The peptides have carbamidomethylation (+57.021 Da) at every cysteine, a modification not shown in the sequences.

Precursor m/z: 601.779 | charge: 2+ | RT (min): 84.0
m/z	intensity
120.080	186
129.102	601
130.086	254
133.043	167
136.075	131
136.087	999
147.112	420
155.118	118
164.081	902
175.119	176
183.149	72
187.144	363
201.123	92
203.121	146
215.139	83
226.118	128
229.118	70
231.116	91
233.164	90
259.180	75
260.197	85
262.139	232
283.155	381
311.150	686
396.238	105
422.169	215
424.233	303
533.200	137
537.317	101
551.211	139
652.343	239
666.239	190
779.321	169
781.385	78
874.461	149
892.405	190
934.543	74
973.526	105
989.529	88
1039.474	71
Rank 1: [Delta:H(2)C(2)]-HFILDECDK (probable)
Explained intensity: 78% | Measured neutral mass: 1201.543 Da | Order not fixed by the main ion series: none
Labelled peaks: immonium F 120.080, y1-H2O 129.102, y1-NH3 130.086, immonium C(cam) 133.043, a1 136.087, y1 147.112, b1 164.081, internal LD-CO 201.123, internal LD 229.118, y2 262.139, a2 283.155, b2 311.150, a3 396.238, y3 422.169, b3 424.233, y4-H2O 533.200, b4 537.317, y4 551.211, b5 652.343, y5 666.239, y6 779.321, b6 781.385, y7 892.405, y8 1039.474

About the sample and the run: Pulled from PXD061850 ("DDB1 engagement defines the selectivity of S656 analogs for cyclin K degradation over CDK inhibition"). Derived from Homo sapiens. Experimental condition: strain: OCI-AML5; material: cells. Proteolysis was carried out with trypsin. Data were collected with HCD fragmentation on Q Exactive HF.